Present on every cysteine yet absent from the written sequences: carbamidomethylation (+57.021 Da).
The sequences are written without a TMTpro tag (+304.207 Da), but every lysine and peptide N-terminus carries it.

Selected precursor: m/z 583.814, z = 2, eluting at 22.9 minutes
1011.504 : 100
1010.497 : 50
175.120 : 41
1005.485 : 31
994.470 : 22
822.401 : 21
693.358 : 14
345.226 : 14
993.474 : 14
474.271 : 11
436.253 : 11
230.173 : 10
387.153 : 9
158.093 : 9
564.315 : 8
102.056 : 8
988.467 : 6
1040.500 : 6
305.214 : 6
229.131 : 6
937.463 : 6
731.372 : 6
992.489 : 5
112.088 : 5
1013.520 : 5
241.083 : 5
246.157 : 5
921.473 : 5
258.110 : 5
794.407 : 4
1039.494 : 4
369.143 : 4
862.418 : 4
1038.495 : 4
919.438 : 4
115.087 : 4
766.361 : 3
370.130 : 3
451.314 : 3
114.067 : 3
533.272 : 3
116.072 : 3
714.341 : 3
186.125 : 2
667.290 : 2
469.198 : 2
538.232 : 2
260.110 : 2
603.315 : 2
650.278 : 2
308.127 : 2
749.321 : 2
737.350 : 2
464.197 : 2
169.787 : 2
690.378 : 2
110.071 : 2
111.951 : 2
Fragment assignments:
  175.120 y1 +R
  246.157 y2 +A
  345.226 y3 +V
  474.271 y4 +E
  603.315 y5 +E
  731.372 y6 +Q
  436.253 b1 +M
  564.315 b2 +Q
  693.358 b3 +E
  822.401 b4 +E
  921.473 b5 +V
  158.093 y1-NH3
  229.131 y2-NH3
  714.341 y6-NH3
  794.407 a4
  369.143 internal-QEE-H2O
  387.153 internal-QEE
  102.056 Imm-E
  112.088 Imm-R-NH3
  305.214 tag ion
Possible peptides:
1. MQEEVAR - almost certain, 99%
Explained intensity: 37%; Bond coverage: 6 of 6; Protein match: Plectin (Plec, Q9QXS1); Residues: 1542-1548; Order not fixed by the main ion series: none

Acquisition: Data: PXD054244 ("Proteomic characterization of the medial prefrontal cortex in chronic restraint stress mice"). Species of origin: Mus musculus. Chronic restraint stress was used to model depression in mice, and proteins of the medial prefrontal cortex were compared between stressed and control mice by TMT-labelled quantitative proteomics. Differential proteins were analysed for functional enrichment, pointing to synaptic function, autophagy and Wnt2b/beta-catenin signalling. enzyme=trypsin. Instrument: Orbitrap Fusion Lumos.